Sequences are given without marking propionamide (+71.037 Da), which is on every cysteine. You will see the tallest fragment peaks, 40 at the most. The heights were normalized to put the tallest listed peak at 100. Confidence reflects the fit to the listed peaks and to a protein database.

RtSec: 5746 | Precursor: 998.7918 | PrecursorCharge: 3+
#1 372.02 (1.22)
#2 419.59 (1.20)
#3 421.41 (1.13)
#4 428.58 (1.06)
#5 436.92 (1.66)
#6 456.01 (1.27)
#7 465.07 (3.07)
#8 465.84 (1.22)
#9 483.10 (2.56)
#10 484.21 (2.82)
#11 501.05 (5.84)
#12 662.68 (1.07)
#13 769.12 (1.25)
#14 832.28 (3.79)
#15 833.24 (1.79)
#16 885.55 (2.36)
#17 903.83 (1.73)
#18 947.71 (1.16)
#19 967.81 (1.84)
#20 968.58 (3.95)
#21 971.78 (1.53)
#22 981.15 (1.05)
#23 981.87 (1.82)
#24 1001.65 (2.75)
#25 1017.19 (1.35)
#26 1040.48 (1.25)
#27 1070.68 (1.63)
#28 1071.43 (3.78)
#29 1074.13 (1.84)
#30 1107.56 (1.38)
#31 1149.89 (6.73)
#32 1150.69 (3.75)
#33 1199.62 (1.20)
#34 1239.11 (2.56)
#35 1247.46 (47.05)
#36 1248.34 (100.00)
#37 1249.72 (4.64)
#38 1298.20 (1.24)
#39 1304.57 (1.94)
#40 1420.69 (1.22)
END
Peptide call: EGNSIPVSAFVDNEDGTYMAGSSAYEKR, fairly confident
Modified residues: none
Formula: C127H192N34O48S
Precursor mass error: +6.2 ppm
Matched intensity: 32%
Backbone bonds with an ion: 3 of 27
Precursor neutral mass: 2993.354 Da
Peak identities:
mz,ion
968.58,y9
1149.89,y21++
1247.46,y23++
832.28,y23+++
501.05,b5
483.10,b5-H2O
484.21,b5-NH3

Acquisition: Sampled organism(s): Eubacterium maltosivorans. Enzyme used for proteolysis: trypsin. Run on LTQ Orbitrap, fragmented with CID. Fragment masses are of low resolution, good to about 0.5 m/z.